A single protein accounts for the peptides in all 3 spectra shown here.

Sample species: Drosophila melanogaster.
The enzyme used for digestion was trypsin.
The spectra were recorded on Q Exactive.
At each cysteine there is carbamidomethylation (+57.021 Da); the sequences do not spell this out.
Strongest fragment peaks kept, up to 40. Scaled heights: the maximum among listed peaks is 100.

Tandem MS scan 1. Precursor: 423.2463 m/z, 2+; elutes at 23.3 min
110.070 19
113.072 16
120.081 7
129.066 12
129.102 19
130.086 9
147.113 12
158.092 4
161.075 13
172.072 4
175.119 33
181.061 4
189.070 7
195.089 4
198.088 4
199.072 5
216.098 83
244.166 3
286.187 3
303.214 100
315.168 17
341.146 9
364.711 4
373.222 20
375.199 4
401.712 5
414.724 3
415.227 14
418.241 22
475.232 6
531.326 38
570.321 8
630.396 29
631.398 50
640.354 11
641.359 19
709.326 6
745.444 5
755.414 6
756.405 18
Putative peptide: TNVIDKR
Posterior probability: 0.99
Annotated peaks:
110.070 19 n/a
113.072 16 n/a
120.081 7 n/a
129.066 12 n/a
129.102 19 n/a
130.086 9 n/a
147.113 12 n/a
158.092 4 y1-NH3
161.075 13 n/a
172.072 4 n/a
175.119 33 y1
181.061 4 n/a
189.070 7 n/a
195.089 4 n/a
198.088 4 b2-H2O
199.072 5 b2-NH3
216.098 83 b2
244.166 3 n/a
286.187 3 y2-NH3
303.214 100 y2
315.168 17 b3
341.146 9 n/a
364.711 4 n/a
373.222 20 n/a
375.199 4 n/a
401.712 5 n/a
414.724 3 n/a
415.227 14 n/a
418.241 22 y3
475.232 6 n/a
531.326 38 y4
570.321 8 n/a
630.396 29 y5
631.398 50 n/a
640.354 11 n/a
641.359 19 n/a
709.326 6 n/a
745.444 5 n/a
755.414 6 n/a
756.405 18 n/a

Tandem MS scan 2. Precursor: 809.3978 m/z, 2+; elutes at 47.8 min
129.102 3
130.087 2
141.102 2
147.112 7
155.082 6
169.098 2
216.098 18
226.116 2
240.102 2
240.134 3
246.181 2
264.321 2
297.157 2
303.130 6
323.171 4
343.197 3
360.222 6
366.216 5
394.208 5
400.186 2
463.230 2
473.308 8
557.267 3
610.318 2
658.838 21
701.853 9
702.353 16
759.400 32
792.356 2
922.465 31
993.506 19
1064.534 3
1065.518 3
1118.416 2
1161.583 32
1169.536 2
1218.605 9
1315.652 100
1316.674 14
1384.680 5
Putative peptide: TNSPGPAAYGGGDINVK
Posterior probability: 0.99
Annotated peaks:
129.102 3 y1-H2O
130.087 2 y1-NH3
141.102 2 int. PA-CO
147.112 7 y1
155.082 6 int. PG
169.098 2 int. PA
216.098 18 b2
226.116 2 n/a
240.102 2 n/a
240.134 3 int. PAA
246.181 2 y2
264.321 2 n/a
297.157 2 int. GPAA
303.130 6 b3
323.171 4 int. PGPA
343.197 3 y3-NH3
360.222 6 y3
366.216 5 n/a
394.208 5 int. PGPAA
400.186 2 b4
463.230 2 n/a
473.308 8 y4
557.267 3 n/a
610.318 2 n/a
658.838 21 n/a
701.853 9 y15^2+
702.353 16 n/a
759.400 32 y8
792.356 2 n/a
922.465 31 y9
993.506 19 y10
1064.534 3 y11
1065.518 3 n/a
1118.416 2 n/a
1161.583 32 y12
1169.536 2 n/a
1218.605 9 y13
1315.652 100 y14
1316.674 14 n/a
1384.680 5 y15-H2O

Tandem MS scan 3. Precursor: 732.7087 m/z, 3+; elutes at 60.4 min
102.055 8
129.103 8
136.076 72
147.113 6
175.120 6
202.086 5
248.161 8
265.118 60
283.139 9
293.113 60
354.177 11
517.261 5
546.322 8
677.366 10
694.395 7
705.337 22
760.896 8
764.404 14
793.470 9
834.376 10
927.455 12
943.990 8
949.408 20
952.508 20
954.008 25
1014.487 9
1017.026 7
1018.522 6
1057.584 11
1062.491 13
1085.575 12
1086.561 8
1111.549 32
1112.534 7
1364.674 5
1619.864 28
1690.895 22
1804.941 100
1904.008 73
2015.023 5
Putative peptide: YEVNAVRPGVPSYSMGLQTK
Posterior probability: 0.99
Annotated peaks:
102.055 8 Imm-E
129.103 8 y1-H2O
136.076 72 Imm-Y
147.113 6 y1
175.120 6 n/a
202.086 5 n/a
248.161 8 y2
265.118 60 a2
283.139 9 n/a
293.113 60 b2
354.177 11 n/a
517.261 5 n/a
546.322 8 y5
677.366 10 y6
694.395 7 n/a
705.337 22 n/a
760.896 8 y14^2+
764.404 14 y7
793.470 9 n/a
834.376 10 n/a
927.455 12 y8
943.990 8 y18-NH3^2+
949.408 20 n/a
952.508 20 y18^2+
954.008 25 n/a
1014.487 9 y9
1017.026 7 y19^2+
1018.522 6 n/a
1057.584 11 a10
1062.491 13 n/a
1085.575 12 b10
1086.561 8 n/a
1111.549 32 y10
1112.534 7 n/a
1364.674 5 y13
1619.864 28 y15
1690.895 22 y16
1804.941 100 y17
1904.008 73 y18
2015.023 5 y19-H2O

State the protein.
AT18965p (bs30h03.y1, Q9VCJ6).

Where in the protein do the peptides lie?
TNVIDKR (76-82), YEVNAVRPGVPSYSMGLQTK (128-147), TNSPGPAAYGGGDINVK (152-168).

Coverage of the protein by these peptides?
covered=44; length=229 residues; coverage=19%